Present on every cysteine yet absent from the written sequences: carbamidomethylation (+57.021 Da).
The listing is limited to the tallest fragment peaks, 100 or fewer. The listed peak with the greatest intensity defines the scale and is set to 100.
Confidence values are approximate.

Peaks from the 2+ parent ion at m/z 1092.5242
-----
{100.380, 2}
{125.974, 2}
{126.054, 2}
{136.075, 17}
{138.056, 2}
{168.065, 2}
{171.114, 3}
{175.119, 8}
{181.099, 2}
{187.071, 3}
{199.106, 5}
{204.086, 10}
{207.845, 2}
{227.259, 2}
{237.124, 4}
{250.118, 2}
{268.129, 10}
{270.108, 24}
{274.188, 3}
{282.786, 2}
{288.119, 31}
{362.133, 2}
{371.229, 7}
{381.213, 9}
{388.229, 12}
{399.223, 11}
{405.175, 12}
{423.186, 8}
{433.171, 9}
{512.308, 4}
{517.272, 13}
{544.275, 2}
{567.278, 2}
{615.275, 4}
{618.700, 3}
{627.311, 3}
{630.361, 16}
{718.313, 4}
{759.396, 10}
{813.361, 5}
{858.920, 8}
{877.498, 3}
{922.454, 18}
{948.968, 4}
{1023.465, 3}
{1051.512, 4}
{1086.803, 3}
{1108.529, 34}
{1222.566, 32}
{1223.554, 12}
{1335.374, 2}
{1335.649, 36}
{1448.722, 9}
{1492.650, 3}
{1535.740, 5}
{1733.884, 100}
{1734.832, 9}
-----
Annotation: Imm-Y at 136.075; int(PT-CO) at 171.114; y1 at 175.119; int(PT-H2O) at 181.099; b2 at 187.071; int(PT) at 199.106; b3-H2O at 270.108; y2 at 274.188; b3 at 288.119; y3 at 388.229; int(PTSI) at 399.223; b4-H2O at 433.171; int(PTSIL) at 512.308; y4 at 517.272; y5 at 630.361; b7-H2O at 718.313; y6 at 759.396; y15-NH3++ at 858.920; y7 at 922.454; y16++ at 948.968; y8 at 1051.512; y9 at 1108.529; y10 at 1222.566; y11 at 1335.649; y12 at 1448.722; y13 at 1535.740; y15 at 1733.884
Matches: {"ADTYPTSILNGEYEIENVR": "confident"}
Modified residues: none | Chemical formula: C95H146N24O35 | Calculated monoisotopic mass: 2183.0382 Da | Matched intensity: 76% | Cleavages seen: 16 of 18

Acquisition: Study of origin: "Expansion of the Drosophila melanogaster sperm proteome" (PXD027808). Organism: Drosophila melanogaster. Recorded for this sample: strain: w1118; material: sperm from seminal vesicles; time: 7 days old; medium: cornmeal medium. The proteins had been digested by trypsin. Instrument | Q Exactive.